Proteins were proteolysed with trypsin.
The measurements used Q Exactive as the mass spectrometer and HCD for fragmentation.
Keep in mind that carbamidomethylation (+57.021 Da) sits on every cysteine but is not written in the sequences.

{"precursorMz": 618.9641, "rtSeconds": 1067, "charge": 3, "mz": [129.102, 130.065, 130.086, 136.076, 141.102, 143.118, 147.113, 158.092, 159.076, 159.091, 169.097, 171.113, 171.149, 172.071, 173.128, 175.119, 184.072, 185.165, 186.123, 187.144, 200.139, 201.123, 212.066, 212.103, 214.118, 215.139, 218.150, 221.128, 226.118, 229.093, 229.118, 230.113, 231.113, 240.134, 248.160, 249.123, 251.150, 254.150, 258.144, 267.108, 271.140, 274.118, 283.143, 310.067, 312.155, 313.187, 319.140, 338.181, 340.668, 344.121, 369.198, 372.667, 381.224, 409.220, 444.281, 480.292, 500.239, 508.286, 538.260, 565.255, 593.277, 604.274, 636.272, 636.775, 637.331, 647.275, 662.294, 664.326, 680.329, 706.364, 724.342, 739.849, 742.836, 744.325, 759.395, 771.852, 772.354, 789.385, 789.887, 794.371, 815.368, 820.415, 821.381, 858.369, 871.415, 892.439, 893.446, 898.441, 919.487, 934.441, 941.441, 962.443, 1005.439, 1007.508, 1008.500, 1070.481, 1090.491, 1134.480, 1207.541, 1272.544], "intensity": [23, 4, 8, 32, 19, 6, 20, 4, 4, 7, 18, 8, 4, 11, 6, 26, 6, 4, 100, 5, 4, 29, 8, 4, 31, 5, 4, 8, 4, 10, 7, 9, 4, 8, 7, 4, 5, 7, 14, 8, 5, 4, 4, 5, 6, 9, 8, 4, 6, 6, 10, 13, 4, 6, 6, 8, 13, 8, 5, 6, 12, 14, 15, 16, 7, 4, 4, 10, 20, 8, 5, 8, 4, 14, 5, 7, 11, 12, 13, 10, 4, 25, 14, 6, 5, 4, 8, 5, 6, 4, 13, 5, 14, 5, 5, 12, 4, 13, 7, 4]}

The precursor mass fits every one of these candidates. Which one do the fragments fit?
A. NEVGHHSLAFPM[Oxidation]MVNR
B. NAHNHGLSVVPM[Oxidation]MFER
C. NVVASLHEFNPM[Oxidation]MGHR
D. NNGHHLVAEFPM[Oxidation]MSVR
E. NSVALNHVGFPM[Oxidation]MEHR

Answer: C

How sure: 90%
Other possibilities: NVVASLHEFNPMM[Oxidation]GHR (prob. 5%)
Identified fragments (best match): {"186.123": "a2+", "214.118": "b2+", "175.119": "y1+", "680.329": "y6-CH4SO+", "636.775": "y10++ isotope", "636.272": "y10++", "1005.439": "y8+", "744.325": "y6+", "821.381": "y14++", "604.274": "y10-CH4SO++", "258.144": "VAS internal", "789.887": "y14-CH4SO++ isotope", "941.441": "y8-CH4SO+", "500.239": "y4+", "1134.480": "y9+", "372.667": "y6++", "789.385": "y14-CH4SO++", "1070.481": "y9-CH4SO+", "772.354": "b14++", "369.198": "y3+", "794.371": "y7-CH4SO+", "313.187": "b3+", "240.134": "VAS-H2O internal", "739.849": "y13-CH4SO++", "1207.541": "y10-CH4SO+", "771.852": "y13++", "858.369": "y7+", "340.668": "y6-CH4SO++", "409.220": "ASLH internal", "647.275": "y5+", "338.181": "SLH internal", "158.092": "y1-NH3+"}